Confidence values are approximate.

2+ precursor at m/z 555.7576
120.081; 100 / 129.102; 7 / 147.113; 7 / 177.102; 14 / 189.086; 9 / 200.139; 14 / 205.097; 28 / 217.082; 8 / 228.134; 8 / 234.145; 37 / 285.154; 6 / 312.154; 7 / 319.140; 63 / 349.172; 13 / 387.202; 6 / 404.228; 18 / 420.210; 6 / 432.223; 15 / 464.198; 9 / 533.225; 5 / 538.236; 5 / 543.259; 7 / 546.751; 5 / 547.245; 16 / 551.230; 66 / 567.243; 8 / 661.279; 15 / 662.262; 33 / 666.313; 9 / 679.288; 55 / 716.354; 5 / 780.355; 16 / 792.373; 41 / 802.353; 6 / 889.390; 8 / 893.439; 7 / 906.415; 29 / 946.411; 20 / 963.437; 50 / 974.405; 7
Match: FGNLQSDDSK
Posterior probability: 99%
Could also be: none found
Formula: C46H71N13O19; Error: +1.6 ppm; Share of listed intensity explained: 85%; Bonds covered: 9 of 9; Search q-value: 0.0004; Observed mass: 1109.501 Da
Ions assigned: Imm-F 120.081, y5 551.230, b3 319.140, y6 679.288, y9 963.437, y7 792.373, y2 234.145, y6-NH3 662.262, y8 906.415, b2 205.097, a4 404.228, precursor-NH3 2+ 547.245, y6-H2O 661.279, b4 432.223, a2 177.102, internal NL-CO 200.139, y3 349.172, y4 464.198, y8-NH3 889.390, internal NL 228.134, b5-NH3 543.259, y1 147.113, y1-H2O 129.102, internal GNL 285.154, precursor-H2O 2+ 546.751, y5-H2O 533.225

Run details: Fragmentation: HCD; instrument: Orbitrap Fusion ETD. Origin: chemical peptide synthesis.